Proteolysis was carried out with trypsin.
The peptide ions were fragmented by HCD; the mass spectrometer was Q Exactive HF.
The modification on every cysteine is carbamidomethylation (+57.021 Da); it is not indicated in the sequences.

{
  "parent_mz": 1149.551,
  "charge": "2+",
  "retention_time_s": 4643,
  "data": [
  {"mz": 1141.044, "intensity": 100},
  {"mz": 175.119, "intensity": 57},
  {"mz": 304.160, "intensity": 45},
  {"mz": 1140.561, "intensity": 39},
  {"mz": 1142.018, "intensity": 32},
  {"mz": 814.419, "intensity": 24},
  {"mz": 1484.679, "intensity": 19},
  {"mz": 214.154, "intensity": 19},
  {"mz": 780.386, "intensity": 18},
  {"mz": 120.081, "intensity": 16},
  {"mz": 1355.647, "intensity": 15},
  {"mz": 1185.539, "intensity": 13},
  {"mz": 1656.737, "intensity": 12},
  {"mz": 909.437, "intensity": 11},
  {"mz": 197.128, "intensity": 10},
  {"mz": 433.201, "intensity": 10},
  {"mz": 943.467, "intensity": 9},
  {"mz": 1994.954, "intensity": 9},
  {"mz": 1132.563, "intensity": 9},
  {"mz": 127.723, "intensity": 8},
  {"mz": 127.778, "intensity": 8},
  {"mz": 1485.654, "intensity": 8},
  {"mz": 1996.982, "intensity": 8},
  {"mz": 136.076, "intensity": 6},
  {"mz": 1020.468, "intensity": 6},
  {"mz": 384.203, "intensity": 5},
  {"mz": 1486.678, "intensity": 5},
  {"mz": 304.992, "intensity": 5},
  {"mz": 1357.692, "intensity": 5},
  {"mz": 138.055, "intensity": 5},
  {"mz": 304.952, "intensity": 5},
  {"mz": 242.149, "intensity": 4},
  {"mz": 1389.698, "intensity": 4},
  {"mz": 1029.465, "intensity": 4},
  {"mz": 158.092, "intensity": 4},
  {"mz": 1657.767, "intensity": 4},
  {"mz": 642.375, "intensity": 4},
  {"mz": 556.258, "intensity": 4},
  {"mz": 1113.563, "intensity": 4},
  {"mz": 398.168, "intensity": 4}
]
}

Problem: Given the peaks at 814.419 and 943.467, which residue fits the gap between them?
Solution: Gap of 129.048 observed, consistent with residue mass 129.043 for glutamate (E).

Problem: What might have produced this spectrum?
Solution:
#1 QLPFRGDEGIFEESFIEER	99%

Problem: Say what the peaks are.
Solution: imm. F at 120.081 | y1-NH3 at 158.092 | y1 at 175.119 | a2 at 214.154 | b2 at 242.149 | y2 at 304.160 | y3 at 433.201 | b5 at 642.375 | y6 at 780.386 | b7 at 814.419 | y7 at 909.437 | b8 at 943.467 | y8-H2O at 1020.468 | b10 at 1113.563 | prec-H2O^2+ at 1140.561 | prec-NH3^2+ at 1141.044 | y9 at 1185.539 | y11 at 1355.647 | b12 at 1389.698 | y12 at 1484.679 | y14 at 1656.737 | b17 at 1994.954

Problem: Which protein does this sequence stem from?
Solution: Sorting nexin 12 (Snx12, Q3V2H3), residues 101 to 119.